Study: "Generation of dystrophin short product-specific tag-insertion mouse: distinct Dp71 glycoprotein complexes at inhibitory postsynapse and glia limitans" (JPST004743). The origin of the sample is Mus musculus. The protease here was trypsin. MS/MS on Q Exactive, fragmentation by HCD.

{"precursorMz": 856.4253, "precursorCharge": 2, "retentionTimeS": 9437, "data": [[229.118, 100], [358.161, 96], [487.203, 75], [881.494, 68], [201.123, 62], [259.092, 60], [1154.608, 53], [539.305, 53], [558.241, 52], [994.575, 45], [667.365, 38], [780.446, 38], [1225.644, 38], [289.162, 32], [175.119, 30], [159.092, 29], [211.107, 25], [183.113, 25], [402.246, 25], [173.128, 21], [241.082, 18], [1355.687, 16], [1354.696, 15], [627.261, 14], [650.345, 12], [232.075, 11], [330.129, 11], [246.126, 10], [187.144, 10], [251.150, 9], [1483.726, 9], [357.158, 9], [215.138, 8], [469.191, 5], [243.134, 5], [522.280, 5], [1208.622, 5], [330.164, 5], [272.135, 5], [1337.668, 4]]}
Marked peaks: 175.119 -> y1, 187.144 -> LT-CO internal, 201.123 -> a2, 211.107 -> b2-H2O, 215.138 -> LT internal, 229.118 -> b2, 232.075 -> AC(+57.02) internal, 241.082 -> EE-H2O internal, 243.134 -> IE internal, 251.150 -> HL internal, 259.092 -> EE internal, 272.135 -> y2-NH3, 289.162 -> y2, 330.129 -> EEA internal, 330.164 -> a3, 358.161 -> b3, 402.246 -> y3, 469.191 -> b4-H2O, 487.203 -> b4, 522.280 -> y4-NH3, 539.305 -> y4, 558.241 -> b5, 667.365 -> y5, 780.446 -> y6, 881.494 -> y7, 994.575 -> y8, 1154.608 -> y9, 1208.622 -> y10-NH3, 1225.644 -> y10, 1337.668 -> y11-NH3, 1354.696 -> y11, 1483.726 -> y12
Plausible peptides:
* (+27.99)-SIEEAC(+57.02)LTLQHLNR - 90%
Calculated monoisotopic mass: 1710.8359 Da
Error: +0.1 ppm
Bonds covered: 12 of 13
Precursor neutral mass: 1710.836 Da
Stretches of unproven order: S1-I2